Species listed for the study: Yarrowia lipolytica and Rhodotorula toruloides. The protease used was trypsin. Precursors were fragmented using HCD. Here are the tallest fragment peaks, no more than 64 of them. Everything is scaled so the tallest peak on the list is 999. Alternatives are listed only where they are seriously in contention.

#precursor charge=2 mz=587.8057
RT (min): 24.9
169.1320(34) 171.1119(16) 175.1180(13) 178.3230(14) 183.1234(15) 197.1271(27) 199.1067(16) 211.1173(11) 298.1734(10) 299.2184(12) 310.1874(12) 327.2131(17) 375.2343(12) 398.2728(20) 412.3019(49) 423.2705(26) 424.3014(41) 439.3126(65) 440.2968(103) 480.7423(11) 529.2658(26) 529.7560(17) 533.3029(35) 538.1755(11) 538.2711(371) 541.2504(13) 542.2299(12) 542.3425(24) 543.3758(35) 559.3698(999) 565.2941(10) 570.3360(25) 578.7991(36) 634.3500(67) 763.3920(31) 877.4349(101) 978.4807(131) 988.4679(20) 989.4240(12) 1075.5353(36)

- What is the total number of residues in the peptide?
  Number of residues: 11.

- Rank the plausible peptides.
  #1 VPTNETSASIR (99%)

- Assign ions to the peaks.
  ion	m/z
a2	169.13
y1	175.12
b2	197.13
b3	298.17
y3	375.23
y9-18(2+)	480.74
y10-18(2+)	529.27
y10-17(2+)	529.76
y5	533.30
y10(2+)	538.27
precursor-18(2+)	578.80
y6	634.35
y7	763.39
y8	877.43
y9	978.48
y10	1075.54

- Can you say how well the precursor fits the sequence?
  The computed m/z is 587.8068; the error is therefore -1.8 ppm.

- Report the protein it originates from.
  FGENESH: predicted gene_9.412 protein (FGENESH: predicted gene_9.412, A0A0K3CL74, Rhodotorula toruloides), residues 841 to 851; it is shared, with other genes numbering 2.

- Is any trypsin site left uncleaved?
  There are none.

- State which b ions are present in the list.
  b2 and b3.